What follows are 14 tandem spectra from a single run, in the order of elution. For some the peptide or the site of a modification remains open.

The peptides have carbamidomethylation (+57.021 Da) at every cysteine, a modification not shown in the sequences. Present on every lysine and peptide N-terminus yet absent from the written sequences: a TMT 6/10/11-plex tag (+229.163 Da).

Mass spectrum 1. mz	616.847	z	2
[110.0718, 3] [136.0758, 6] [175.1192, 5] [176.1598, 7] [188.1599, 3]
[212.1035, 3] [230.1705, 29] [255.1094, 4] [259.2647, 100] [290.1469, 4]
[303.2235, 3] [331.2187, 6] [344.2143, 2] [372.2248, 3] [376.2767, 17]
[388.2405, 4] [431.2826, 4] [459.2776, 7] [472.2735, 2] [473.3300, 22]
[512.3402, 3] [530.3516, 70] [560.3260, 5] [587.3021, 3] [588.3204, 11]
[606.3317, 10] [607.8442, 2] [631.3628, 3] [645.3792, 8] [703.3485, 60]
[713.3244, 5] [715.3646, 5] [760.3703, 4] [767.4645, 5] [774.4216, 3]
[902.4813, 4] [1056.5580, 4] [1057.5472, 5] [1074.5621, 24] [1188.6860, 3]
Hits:
- TGAEN(+0.98)GPK [99%]
Assigned peaks:
[110.0718, 3] [n/a] [136.0758, 6] [n/a] [175.1192, 5] [n/a] [176.1598, 7] [n/a] [188.1599, 3] [n/a]
[212.1035, 3] [n/a] [230.1705, 29] [tag ion] [255.1094, 4] [n/a] [259.2647, 100] [n/a] [290.1469, 4] [n/a]
[303.2235, 3] [a1] [331.2187, 6] [b1] [344.2143, 2] [n/a] [372.2248, 3] [n/a] [376.2767, 17] [y1]
[388.2405, 4] [b2] [431.2826, 4] [a3] [459.2776, 7] [b3] [472.2735, 2] [n/a] [473.3300, 22] [y2]
[512.3402, 3] [y3-H2O] [530.3516, 70] [y3] [560.3260, 5] [a4] [587.3021, 3] [n/a] [588.3204, 11] [b4]
[606.3317, 10] [n/a] [607.8442, 2] [p-H2O²⁺] [631.3628, 3] [n/a] [645.3792, 8] [y4] [703.3485, 60] [b5]
[713.3244, 5] [n/a] [715.3646, 5] [n/a] [760.3703, 4] [b6] [767.4645, 5] [n/a] [774.4216, 3] [y5]
[902.4813, 4] [y7] [1056.5580, 4] [n/a] [1057.5472, 5] [n/a] [1074.5621, 24] [n/a] [1188.6860, 3] [n/a]

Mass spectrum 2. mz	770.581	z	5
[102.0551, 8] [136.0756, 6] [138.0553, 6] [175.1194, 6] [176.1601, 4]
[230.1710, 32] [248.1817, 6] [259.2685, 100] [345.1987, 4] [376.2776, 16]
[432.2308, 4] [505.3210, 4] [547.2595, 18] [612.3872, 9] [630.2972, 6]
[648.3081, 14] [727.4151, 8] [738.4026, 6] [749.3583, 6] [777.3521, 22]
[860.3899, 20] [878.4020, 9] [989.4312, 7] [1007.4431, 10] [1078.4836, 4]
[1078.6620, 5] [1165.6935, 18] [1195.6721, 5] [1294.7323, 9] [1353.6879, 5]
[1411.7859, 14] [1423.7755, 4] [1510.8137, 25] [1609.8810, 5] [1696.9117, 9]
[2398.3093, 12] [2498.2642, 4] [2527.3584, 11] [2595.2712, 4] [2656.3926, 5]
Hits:
- SDDTETEANEESEKQSVSEESSEKEK at M+1 [75%]
- SDDTETEAN(+0.98)EESEKQSVSEESSEKEK [20%]
Assigned peaks for the leading candidate:
[102.0551, 8] [Imm-E] [136.0756, 6] [n/a] [138.0553, 6] [n/a] [175.1194, 6] [n/a] [176.1601, 4] [n/a]
[230.1710, 32] [tag ion] [248.1817, 6] [n/a] [259.2685, 100] [n/a] [345.1987, 4] [n/a] [376.2776, 16] [y1]
[432.2308, 4] [b2] [505.3210, 4] [y2] [547.2595, 18] [b3] [612.3872, 9] [n/a] [630.2972, 6] [b4-H2O]
[648.3081, 14] [b4] [727.4151, 8] [n/a] [738.4026, 6] [n/a] [749.3583, 6] [a5] [777.3521, 22] [b5]
[860.3899, 20] [b6-H2O] [878.4020, 9] [b6] [989.4312, 7] [b7-H2O] [1007.4431, 10] [b7] [1078.4836, 4] [b8]
[1078.6620, 5] [y5] [1165.6935, 18] [y6] [1195.6721, 5] [n/a] [1294.7323, 9] [y7] [1353.6879, 5] [n/a]
[1411.7859, 14] [n/a] [1423.7755, 4] [y8] [1510.8137, 25] [y9] [1609.8810, 5] [y10] [1696.9117, 9] [y11]
[2398.3093, 12] [y15] [2498.2642, 4] [n/a] [2527.3584, 11] [y16] [2595.2712, 4] [n/a] [2656.3926, 5] [y17]

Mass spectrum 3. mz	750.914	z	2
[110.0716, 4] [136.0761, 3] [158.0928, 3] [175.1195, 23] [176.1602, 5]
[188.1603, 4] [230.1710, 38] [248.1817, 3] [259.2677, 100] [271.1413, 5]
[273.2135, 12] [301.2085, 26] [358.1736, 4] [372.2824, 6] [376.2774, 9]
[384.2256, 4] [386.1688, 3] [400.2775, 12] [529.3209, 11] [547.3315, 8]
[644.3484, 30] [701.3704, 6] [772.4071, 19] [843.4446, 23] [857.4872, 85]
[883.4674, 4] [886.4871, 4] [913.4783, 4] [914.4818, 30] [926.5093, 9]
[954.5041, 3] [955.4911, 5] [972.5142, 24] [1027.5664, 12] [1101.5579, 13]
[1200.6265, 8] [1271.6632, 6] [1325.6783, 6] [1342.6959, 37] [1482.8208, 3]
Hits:
- AVEN(+0.98)GAAAIVAER [99%]
Assigned peaks:
[110.0716, 4] [n/a] [136.0761, 3] [n/a] [158.0928, 3] [y1-NH3] [175.1195, 23] [y1] [176.1602, 5] [n/a]
[188.1603, 4] [n/a] [230.1710, 38] [tag ion] [248.1817, 3] [n/a] [259.2677, 100] [n/a] [271.1413, 5] [internal GAAA]
[273.2135, 12] [a1] [301.2085, 26] [b1] [358.1736, 4] [y3-NH3] [372.2824, 6] [a2] [376.2774, 9] [n/a]
[384.2256, 4] [n/a] [386.1688, 3] [n/a] [400.2775, 12] [b2] [529.3209, 11] [b3] [547.3315, 8] [n/a]
[644.3484, 30] [b4] [701.3704, 6] [b5] [772.4071, 19] [b6] [843.4446, 23] [b7] [857.4872, 85] [y9]
[883.4674, 4] [n/a] [886.4871, 4] [a8] [913.4783, 4] [n/a] [914.4818, 30] [b8] [926.5093, 9] [n/a]
[954.5041, 3] [y10-H2O] [955.4911, 5] [y10-NH3] [972.5142, 24] [y10] [1027.5664, 12] [b9] [1101.5579, 13] [y11]
[1200.6265, 8] [y12] [1271.6632, 6] [n/a] [1325.6783, 6] [n/a] [1342.6959, 37] [n/a] [1482.8208, 3] [n/a]

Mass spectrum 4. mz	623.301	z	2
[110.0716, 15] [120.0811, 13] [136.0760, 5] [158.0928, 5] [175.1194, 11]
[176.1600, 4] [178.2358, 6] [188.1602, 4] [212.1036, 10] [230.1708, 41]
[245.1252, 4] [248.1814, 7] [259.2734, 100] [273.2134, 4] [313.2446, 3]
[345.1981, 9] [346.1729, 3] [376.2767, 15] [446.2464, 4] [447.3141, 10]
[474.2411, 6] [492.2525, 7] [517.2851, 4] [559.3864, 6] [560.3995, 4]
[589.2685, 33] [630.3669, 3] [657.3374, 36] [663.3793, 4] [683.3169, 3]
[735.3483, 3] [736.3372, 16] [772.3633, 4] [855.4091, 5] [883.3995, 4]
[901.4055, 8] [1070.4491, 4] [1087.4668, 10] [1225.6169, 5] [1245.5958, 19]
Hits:
- DEN(+0.98)FFTSR [99%]
Assigned peaks:
[110.0716, 15] [n/a] [120.0811, 13] [Imm-F] [136.0760, 5] [n/a] [158.0928, 5] [y1-NH3] [175.1194, 11] [y1]
[176.1600, 4] [n/a] [178.2358, 6] [n/a] [188.1602, 4] [n/a] [212.1036, 10] [n/a] [230.1708, 41] [tag ion]
[245.1252, 4] [y2-NH3] [248.1814, 7] [n/a] [259.2734, 100] [n/a] [273.2134, 4] [n/a] [313.2446, 3] [n/a]
[345.1981, 9] [b1] [346.1729, 3] [y3-NH3] [376.2767, 15] [n/a] [446.2464, 4] [a2] [447.3141, 10] [n/a]
[474.2411, 6] [b2] [492.2525, 7] [y4-H2O] [517.2851, 4] [n/a] [559.3864, 6] [n/a] [560.3995, 4] [n/a]
[589.2685, 33] [b3] [630.3669, 3] [n/a] [657.3374, 36] [y5] [663.3793, 4] [n/a] [683.3169, 3] [n/a]
[735.3483, 3] [n/a] [736.3372, 16] [b4] [772.3633, 4] [y6] [855.4091, 5] [a5] [883.3995, 4] [b5]
[901.4055, 8] [y7] [1070.4491, 4] [n/a] [1087.4668, 10] [n/a] [1225.6169, 5] [n/a] [1245.5958, 19] [p]

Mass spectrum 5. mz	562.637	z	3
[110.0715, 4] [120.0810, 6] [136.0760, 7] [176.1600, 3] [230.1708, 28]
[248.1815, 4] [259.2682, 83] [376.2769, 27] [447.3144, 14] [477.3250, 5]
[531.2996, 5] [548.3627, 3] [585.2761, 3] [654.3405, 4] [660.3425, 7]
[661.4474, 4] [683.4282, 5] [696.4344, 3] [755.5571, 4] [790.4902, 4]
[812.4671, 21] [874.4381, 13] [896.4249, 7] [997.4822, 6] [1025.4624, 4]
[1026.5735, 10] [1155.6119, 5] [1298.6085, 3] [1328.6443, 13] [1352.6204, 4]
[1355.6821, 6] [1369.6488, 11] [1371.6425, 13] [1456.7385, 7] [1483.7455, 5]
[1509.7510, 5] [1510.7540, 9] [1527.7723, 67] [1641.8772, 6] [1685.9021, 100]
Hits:
- TAEEVDEALTK with a sodium ion in place of a proton (+21.982 Da); the site is not settled [90%]
Assigned peaks:
[110.0715, 4] [n/a] [120.0810, 6] [n/a] [136.0760, 7] [n/a] [176.1600, 3] [n/a] [230.1708, 28] [tag ion]
[248.1815, 4] [n/a] [259.2682, 83] [n/a] [376.2769, 27] [y1] [447.3144, 14] [n/a] [477.3250, 5] [y2]
[531.2996, 5] [b3] [548.3627, 3] [n/a] [585.2761, 3] [n/a] [654.3405, 4] [n/a] [660.3425, 7] [b4]
[661.4474, 4] [y4] [683.4282, 5] [n/a] [696.4344, 3] [n/a] [755.5571, 4] [n/a] [790.4902, 4] [n/a]
[812.4671, 21] [y5] [874.4381, 13] [b6] [896.4249, 7] [n/a] [997.4822, 6] [n/a] [1025.4624, 4] [b7]
[1026.5735, 10] [y7] [1155.6119, 5] [y8] [1298.6085, 3] [n/a] [1328.6443, 13] [n/a] [1352.6204, 4] [n/a]
[1355.6821, 6] [y10] [1369.6488, 11] [n/a] [1371.6425, 13] [n/a] [1456.7385, 7] [n/a] [1483.7455, 5] [n/a]
[1509.7510, 5] [n/a] [1510.7540, 9] [n/a] [1527.7723, 67] [n/a] [1641.8772, 6] [n/a] [1685.9021, 100] [p]

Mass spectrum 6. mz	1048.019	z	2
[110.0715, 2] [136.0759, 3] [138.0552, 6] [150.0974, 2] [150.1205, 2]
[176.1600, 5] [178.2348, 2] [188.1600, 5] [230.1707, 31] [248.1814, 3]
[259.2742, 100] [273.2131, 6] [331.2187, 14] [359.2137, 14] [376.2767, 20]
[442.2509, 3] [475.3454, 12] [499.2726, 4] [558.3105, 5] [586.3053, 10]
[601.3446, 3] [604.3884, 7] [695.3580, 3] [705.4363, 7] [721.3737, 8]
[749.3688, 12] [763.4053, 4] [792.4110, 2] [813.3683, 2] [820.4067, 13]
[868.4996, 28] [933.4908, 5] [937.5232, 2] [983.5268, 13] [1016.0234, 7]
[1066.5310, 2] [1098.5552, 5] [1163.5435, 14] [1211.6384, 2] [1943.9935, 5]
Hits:
- EM(+15.99)GSYALDN(+0.98)YTEVK [99%]
Assigned peaks:
[110.0715, 2] [n/a] [136.0759, 3] [Imm-Y] [138.0552, 6] [n/a] [150.0974, 2] [n/a] [150.1205, 2] [n/a]
[176.1600, 5] [n/a] [178.2348, 2] [n/a] [188.1600, 5] [n/a] [230.1707, 31] [tag ion] [248.1814, 3] [n/a]
[259.2742, 100] [n/a] [273.2131, 6] [n/a] [331.2187, 14] [a1] [359.2137, 14] [b1] [376.2767, 20] [y1]
[442.2509, 3] [b2-CH4SO] [475.3454, 12] [y2] [499.2726, 4] [b3-CH4SO] [558.3105, 5] [n/a] [586.3053, 10] [b4-CH4SO]
[601.3446, 3] [n/a] [604.3884, 7] [y3] [695.3580, 3] [n/a] [705.4363, 7] [y4] [721.3737, 8] [n/a]
[749.3688, 12] [b5-CH4SO] [763.4053, 4] [n/a] [792.4110, 2] [n/a] [813.3683, 2] [b5] [820.4067, 13] [b6-CH4SO]
[868.4996, 28] [y5] [933.4908, 5] [b7-CH4SO] [937.5232, 2] [n/a] [983.5268, 13] [y6] [1016.0234, 7] [p-CH4SO²⁺]
[1066.5310, 2] [n/a] [1098.5552, 5] [y7] [1163.5435, 14] [b9-CH4SO] [1211.6384, 2] [y8] [1943.9935, 5] [n/a]

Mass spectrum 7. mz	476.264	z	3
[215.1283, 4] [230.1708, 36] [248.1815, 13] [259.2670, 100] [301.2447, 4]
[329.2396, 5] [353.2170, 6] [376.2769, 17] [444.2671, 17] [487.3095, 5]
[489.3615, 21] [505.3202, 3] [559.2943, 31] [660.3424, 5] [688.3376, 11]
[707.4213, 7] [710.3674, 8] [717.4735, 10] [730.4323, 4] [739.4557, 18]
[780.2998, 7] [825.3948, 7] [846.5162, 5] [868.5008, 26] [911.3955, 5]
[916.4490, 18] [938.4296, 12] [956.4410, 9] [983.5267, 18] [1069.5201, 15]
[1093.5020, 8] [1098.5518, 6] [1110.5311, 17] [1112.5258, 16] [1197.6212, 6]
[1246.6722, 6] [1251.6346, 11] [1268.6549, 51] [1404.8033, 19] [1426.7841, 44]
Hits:
- VDDELDLK plus a sodium ion in place of a proton (+21.982 Da), site not determined [90%]
Assigned peaks:
[215.1283, 4] [n/a] [230.1708, 36] [tag ion] [248.1815, 13] [n/a] [259.2670, 100] [n/a] [301.2447, 4] [a1]
[329.2396, 5] [b1] [353.2170, 6] [n/a] [376.2769, 17] [y1] [444.2671, 17] [b2] [487.3095, 5] [n/a]
[489.3615, 21] [y2] [505.3202, 3] [n/a] [559.2943, 31] [b3] [660.3424, 5] [a4] [688.3376, 11] [b4]
[707.4213, 7] [n/a] [710.3674, 8] [n/a] [717.4735, 10] [n/a] [730.4323, 4] [n/a] [739.4557, 18] [y4]
[780.2998, 7] [n/a] [825.3948, 7] [n/a] [846.5162, 5] [n/a] [868.5008, 26] [y5] [911.3955, 5] [n/a]
[916.4490, 18] [n/a] [938.4296, 12] [b6] [956.4410, 9] [n/a] [983.5267, 18] [y6] [1069.5201, 15] [n/a]
[1093.5020, 8] [n/a] [1098.5518, 6] [y7] [1110.5311, 17] [n/a] [1112.5258, 16] [n/a] [1197.6212, 6] [n/a]
[1246.6722, 6] [n/a] [1251.6346, 11] [n/a] [1268.6549, 51] [n/a] [1404.8033, 19] [n/a] [1426.7841, 44] [p]

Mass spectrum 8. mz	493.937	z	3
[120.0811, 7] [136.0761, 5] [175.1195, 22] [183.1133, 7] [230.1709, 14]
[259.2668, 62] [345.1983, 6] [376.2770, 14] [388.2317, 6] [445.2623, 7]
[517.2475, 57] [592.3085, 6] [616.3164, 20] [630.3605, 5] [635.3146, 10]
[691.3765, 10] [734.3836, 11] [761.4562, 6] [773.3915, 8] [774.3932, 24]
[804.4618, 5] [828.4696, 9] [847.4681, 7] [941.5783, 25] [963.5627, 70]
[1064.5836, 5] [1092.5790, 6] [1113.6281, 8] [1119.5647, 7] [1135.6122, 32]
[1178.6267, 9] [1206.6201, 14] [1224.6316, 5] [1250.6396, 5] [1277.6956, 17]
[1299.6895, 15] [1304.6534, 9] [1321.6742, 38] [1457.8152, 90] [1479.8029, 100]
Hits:
- DGDVLVLENVR with a sodium ion in place of a proton (+21.982 Da) (unlocalised) [90%]
Assigned peaks:
[120.0811, 7] [n/a] [136.0761, 5] [n/a] [175.1195, 22] [y1] [183.1133, 7] [n/a] [230.1709, 14] [tag ion]
[259.2668, 62] [n/a] [345.1983, 6] [b1] [376.2770, 14] [n/a] [388.2317, 6] [y3] [445.2623, 7] [n/a]
[517.2475, 57] [b3] [592.3085, 6] [n/a] [616.3164, 20] [b4] [630.3605, 5] [n/a] [635.3146, 10] [y5-NH3]
[691.3765, 10] [n/a] [734.3836, 11] [y6-NH3] [761.4562, 6] [n/a] [773.3915, 8] [n/a] [774.3932, 24] [n/a]
[804.4618, 5] [n/a] [828.4696, 9] [b6] [847.4681, 7] [y7-NH3] [941.5783, 25] [n/a] [963.5627, 70] [y8]
[1064.5836, 5] [a8] [1092.5790, 6] [b8] [1113.6281, 8] [n/a] [1119.5647, 7] [n/a] [1135.6122, 32] [y10]
[1178.6267, 9] [a9] [1206.6201, 14] [b9] [1224.6316, 5] [n/a] [1250.6396, 5] [n/a] [1277.6956, 17] [n/a]
[1299.6895, 15] [n/a] [1304.6534, 9] [n/a] [1321.6742, 38] [n/a] [1457.8152, 90] [n/a] [1479.8029, 100] [p]

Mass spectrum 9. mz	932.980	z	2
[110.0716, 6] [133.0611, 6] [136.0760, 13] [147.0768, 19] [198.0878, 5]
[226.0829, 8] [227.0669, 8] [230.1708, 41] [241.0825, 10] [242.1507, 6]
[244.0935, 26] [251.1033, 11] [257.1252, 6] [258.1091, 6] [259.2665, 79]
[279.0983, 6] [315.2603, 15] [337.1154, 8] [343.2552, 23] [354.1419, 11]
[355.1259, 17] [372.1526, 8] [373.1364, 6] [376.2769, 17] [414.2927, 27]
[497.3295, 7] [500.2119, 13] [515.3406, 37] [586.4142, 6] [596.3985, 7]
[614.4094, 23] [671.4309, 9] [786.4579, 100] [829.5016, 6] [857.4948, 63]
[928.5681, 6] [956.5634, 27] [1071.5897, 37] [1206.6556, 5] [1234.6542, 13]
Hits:
- IATVGDAVN(+0.98)YIQN(+0.98)QQ [50%]
- IATVGDAVN(+0.98)YIQNQQ at M+1 [35%]
- IATVGDAVN(+0.98)YIQ(+0.98)NQQ [5%]
Assigned peaks for the leading candidate:
[110.0716, 6] [n/a] [133.0611, 6] [n/a] [136.0760, 13] [Imm-Y] [147.0768, 19] [y1] [198.0878, 5] [n/a]
[226.0829, 8] [n/a] [227.0669, 8] [n/a] [230.1708, 41] [tag ion] [241.0825, 10] [n/a] [242.1507, 6] [internal IQ]
[244.0935, 26] [internal QN(+0.98)] [251.1033, 11] [internal N(+0.98)Y-CO] [257.1252, 6] [y2-H2O] [258.1091, 6] [y2-NH3] [259.2665, 79] [n/a]
[279.0983, 6] [internal N(+0.98)Y] [315.2603, 15] [a1] [337.1154, 8] [n/a] [343.2552, 23] [b1] [354.1419, 11] [n/a]
[355.1259, 17] [n/a] [372.1526, 8] [y3-H2O] [373.1364, 6] [y3-NH3] [376.2769, 17] [n/a] [414.2927, 27] [b2]
[497.3295, 7] [b3-H2O] [500.2119, 13] [y4-H2O] [515.3406, 37] [b3] [586.4142, 6] [a4] [596.3985, 7] [b4-H2O]
[614.4094, 23] [b4] [671.4309, 9] [b5] [786.4579, 100] [b6] [829.5016, 6] [a7] [857.4948, 63] [b7]
[928.5681, 6] [a8] [956.5634, 27] [b8] [1071.5897, 37] [b9] [1206.6556, 5] [a10] [1234.6542, 13] [b10]

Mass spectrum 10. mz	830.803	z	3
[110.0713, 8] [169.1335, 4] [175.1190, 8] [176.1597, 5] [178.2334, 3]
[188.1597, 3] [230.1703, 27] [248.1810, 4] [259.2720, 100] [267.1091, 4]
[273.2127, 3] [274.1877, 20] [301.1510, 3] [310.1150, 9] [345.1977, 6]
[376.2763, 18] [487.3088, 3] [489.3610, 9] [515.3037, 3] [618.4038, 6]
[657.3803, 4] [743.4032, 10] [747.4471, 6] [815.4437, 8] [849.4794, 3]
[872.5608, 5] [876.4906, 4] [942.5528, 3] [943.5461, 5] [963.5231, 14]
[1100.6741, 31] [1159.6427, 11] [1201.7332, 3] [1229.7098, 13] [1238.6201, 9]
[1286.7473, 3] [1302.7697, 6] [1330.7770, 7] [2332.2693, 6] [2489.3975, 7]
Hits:
- N(+0.98)GIKLDETPVSEEELK at M+1 [90%]
Assigned peaks:
[110.0713, 8] [n/a] [169.1335, 4] [n/a] [175.1190, 8] [n/a] [176.1597, 5] [n/a] [178.2334, 3] [n/a]
[188.1597, 3] [n/a] [230.1703, 27] [tag ion] [248.1810, 4] [n/a] [259.2720, 100] [n/a] [267.1091, 4] [n/a]
[273.2127, 3] [n/a] [274.1877, 20] [n/a] [301.1510, 3] [n/a] [310.1150, 9] [n/a] [345.1977, 6] [b1]
[376.2763, 18] [y1] [487.3088, 3] [a3] [489.3610, 9] [y2] [515.3037, 3] [b3] [618.4038, 6] [y3]
[657.3803, 4] [n/a] [743.4032, 10] [n/a] [747.4471, 6] [y4] [815.4437, 8] [n/a] [849.4794, 3] [n/a]
[872.5608, 5] [b4] [876.4906, 4] [y5] [942.5528, 3] [n/a] [943.5461, 5] [n/a] [963.5231, 14] [y6]
[1100.6741, 31] [b6] [1159.6427, 11] [y8] [1201.7332, 3] [n/a] [1229.7098, 13] [b7] [1238.6201, 9] [n/a]
[1286.7473, 3] [n/a] [1302.7697, 6] [a8] [1330.7770, 7] [b8] [2332.2693, 6] [n/a] [2489.3975, 7] [p]

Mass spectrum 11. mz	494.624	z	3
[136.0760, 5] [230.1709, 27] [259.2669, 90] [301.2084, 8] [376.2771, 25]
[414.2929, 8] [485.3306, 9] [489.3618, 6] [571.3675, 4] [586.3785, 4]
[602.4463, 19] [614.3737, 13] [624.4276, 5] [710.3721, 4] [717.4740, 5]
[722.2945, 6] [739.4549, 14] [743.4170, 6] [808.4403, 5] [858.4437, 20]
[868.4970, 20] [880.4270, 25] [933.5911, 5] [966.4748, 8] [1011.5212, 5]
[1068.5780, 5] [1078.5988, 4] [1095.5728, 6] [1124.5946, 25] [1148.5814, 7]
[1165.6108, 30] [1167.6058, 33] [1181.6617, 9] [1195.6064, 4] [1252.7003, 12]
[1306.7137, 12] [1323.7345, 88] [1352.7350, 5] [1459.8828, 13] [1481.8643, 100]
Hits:
- ALAEEDLLK plus a sodium ion in place of a proton (+21.982 Da), site not determined [90%]
Assigned peaks:
[136.0760, 5] [n/a] [230.1709, 27] [tag ion] [259.2669, 90] [n/a] [301.2084, 8] [b1] [376.2771, 25] [y1]
[414.2929, 8] [b2] [485.3306, 9] [b3] [489.3618, 6] [y2] [571.3675, 4] [n/a] [586.3785, 4] [a4]
[602.4463, 19] [y3] [614.3737, 13] [b4] [624.4276, 5] [n/a] [710.3721, 4] [n/a] [717.4740, 5] [n/a]
[722.2945, 6] [n/a] [739.4549, 14] [y4] [743.4170, 6] [b5] [808.4403, 5] [n/a] [858.4437, 20] [n/a]
[868.4970, 20] [y5] [880.4270, 25] [b6] [933.5911, 5] [n/a] [966.4748, 8] [n/a] [1011.5212, 5] [n/a]
[1068.5780, 5] [y7] [1078.5988, 4] [n/a] [1095.5728, 6] [n/a] [1124.5946, 25] [n/a] [1148.5814, 7] [n/a]
[1165.6108, 30] [n/a] [1167.6058, 33] [n/a] [1181.6617, 9] [y8] [1195.6064, 4] [n/a] [1252.7003, 12] [n/a]
[1306.7137, 12] [n/a] [1323.7345, 88] [n/a] [1352.7350, 5] [n/a] [1459.8828, 13] [n/a] [1481.8643, 100] [p]

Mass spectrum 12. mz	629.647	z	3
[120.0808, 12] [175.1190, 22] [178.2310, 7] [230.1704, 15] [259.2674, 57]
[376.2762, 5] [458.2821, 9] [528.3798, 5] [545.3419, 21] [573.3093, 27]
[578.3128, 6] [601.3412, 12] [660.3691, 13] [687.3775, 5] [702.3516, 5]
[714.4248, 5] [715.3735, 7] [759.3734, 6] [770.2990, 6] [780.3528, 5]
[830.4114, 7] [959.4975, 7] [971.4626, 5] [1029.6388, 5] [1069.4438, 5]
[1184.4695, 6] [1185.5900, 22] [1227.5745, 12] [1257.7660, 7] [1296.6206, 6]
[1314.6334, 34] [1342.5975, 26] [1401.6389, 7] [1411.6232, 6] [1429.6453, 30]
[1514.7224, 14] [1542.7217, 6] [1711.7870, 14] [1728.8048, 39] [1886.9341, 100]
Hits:
- LDDEGAFIDDSIVAR with a sodium ion in place of a proton (+21.982 Da); the site is not settled [90%]
Assigned peaks:
[120.0808, 12] [Imm-F] [175.1190, 22] [y1] [178.2310, 7] [n/a] [230.1704, 15] [tag ion] [259.2674, 57] [n/a]
[376.2762, 5] [n/a] [458.2821, 9] [b2] [528.3798, 5] [n/a] [545.3419, 21] [y5] [573.3093, 27] [b3]
[578.3128, 6] [n/a] [601.3412, 12] [n/a] [660.3691, 13] [y6] [687.3775, 5] [n/a] [702.3516, 5] [b4]
[714.4248, 5] [n/a] [715.3735, 7] [n/a] [759.3734, 6] [b5] [770.2990, 6] [n/a] [780.3528, 5] [y7-NH3]
[830.4114, 7] [b6] [959.4975, 7] [n/a] [971.4626, 5] [n/a] [1029.6388, 5] [n/a] [1069.4438, 5] [n/a]
[1184.4695, 6] [n/a] [1185.5900, 22] [y11] [1227.5745, 12] [b9] [1257.7660, 7] [n/a] [1296.6206, 6] [y12-H2O]
[1314.6334, 34] [y12] [1342.5975, 26] [b10] [1401.6389, 7] [a11] [1411.6232, 6] [b11-H2O] [1429.6453, 30] [b11]
[1514.7224, 14] [a12] [1542.7217, 6] [b12] [1711.7870, 14] [n/a] [1728.8048, 39] [n/a] [1886.9341, 100] [p]

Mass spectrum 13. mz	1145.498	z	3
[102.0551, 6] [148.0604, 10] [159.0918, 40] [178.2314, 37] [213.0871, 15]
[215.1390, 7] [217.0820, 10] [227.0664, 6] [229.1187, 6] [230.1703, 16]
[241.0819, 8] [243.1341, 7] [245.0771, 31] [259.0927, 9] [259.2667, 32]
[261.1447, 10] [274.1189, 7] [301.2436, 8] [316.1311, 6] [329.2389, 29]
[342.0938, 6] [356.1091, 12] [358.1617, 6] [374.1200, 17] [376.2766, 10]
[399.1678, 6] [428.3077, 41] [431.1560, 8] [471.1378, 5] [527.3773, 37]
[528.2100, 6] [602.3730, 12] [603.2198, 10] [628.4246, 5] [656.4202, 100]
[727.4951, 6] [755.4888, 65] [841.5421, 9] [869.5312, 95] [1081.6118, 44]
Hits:
- VVVEVNPDWEEDDEEDWEDELDEELE [90%]
Assigned peaks:
[102.0551, 6] [Imm-E] [148.0604, 10] [y1] [159.0918, 40] [Imm-W] [178.2314, 37] [n/a] [213.0871, 15] [internal PD]
[215.1390, 7] [n/a] [217.0820, 10] [internal ED-CO] [227.0664, 6] [internal ED-H2O] [229.1187, 6] [internal VE] [230.1703, 16] [tag ion]
[241.0819, 8] [internal EE-H2O] [243.1341, 7] [y2-H2O] [245.0771, 31] [internal ED] [259.0927, 9] [internal EE] [259.2667, 32] [n/a]
[261.1447, 10] [y2] [274.1189, 7] [n/a] [301.2436, 8] [a1] [316.1311, 6] [internal WE] [329.2389, 29] [b1]
[342.0938, 6] [n/a] [356.1091, 12] [internal EED-H2O] [358.1617, 6] [internal DEL] [374.1200, 17] [internal EED] [376.2766, 10] [n/a]
[399.1678, 6] [internal PDW] [428.3077, 41] [b2] [431.1560, 8] [internal DWE] [471.1378, 5] [n/a] [527.3773, 37] [b3]
[528.2100, 6] [internal PDWE] [602.3730, 12] [n/a] [603.2198, 10] [n/a] [628.4246, 5] [a4] [656.4202, 100] [b4]
[727.4951, 6] [a5] [755.4888, 65] [b5] [841.5421, 9] [a6] [869.5312, 95] [b6] [1081.6118, 44] [b8]

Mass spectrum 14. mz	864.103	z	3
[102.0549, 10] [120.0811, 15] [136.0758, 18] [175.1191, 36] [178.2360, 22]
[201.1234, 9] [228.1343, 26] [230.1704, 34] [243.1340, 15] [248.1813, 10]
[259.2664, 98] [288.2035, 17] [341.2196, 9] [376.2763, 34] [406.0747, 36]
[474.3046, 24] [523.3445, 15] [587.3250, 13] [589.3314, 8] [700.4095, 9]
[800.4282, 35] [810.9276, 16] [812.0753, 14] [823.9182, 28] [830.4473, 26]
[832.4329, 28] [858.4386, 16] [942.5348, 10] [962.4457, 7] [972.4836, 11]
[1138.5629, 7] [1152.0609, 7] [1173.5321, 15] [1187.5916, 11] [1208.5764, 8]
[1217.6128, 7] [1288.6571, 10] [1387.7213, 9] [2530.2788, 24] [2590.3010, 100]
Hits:
- EINKQLDGCFEEMVEIR with a sodium ion in place of a proton (+21.982 Da); the site is not settled [40%]
Assigned peaks:
[102.0549, 10] [Imm-E] [120.0811, 15] [Imm-F] [136.0758, 18] [n/a] [175.1191, 36] [y1] [178.2360, 22] [n/a]
[201.1234, 9] [n/a] [228.1343, 26] [n/a] [230.1704, 34] [tag ion] [243.1340, 15] [n/a] [248.1813, 10] [n/a]
[259.2664, 98] [n/a] [288.2035, 17] [y2] [341.2196, 9] [n/a] [376.2763, 34] [n/a] [406.0747, 36] [n/a]
[474.3046, 24] [n/a] [523.3445, 15] [n/a] [587.3250, 13] [n/a] [589.3314, 8] [n/a] [700.4095, 9] [n/a]
[800.4282, 35] [n/a] [810.9276, 16] [n/a] [812.0753, 14] [n/a] [823.9182, 28] [n/a] [830.4473, 26] [n/a]
[832.4329, 28] [n/a] [858.4386, 16] [p-NH3³⁺] [942.5348, 10] [n/a] [962.4457, 7] [n/a] [972.4836, 11] [b12²⁺]
[1138.5629, 7] [n/a] [1152.0609, 7] [b15²⁺] [1173.5321, 15] [n/a] [1187.5916, 11] [n/a] [1208.5764, 8] [n/a]
[1217.6128, 7] [n/a] [1288.6571, 10] [n/a] [1387.7213, 9] [n/a] [2530.2788, 24] [n/a] [2590.3010, 100] [p]

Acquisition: The specimen is from Bacillus subtilis PY79. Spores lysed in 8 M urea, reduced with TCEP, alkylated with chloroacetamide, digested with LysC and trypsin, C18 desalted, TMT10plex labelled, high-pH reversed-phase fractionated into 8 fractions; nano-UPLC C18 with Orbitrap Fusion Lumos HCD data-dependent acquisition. Conditions of this sample: strain: PY79; material: mature spores; extract: high pH reversed-phase peptide fraction; fraction: 1. Proteolysis was carried out with trypsin.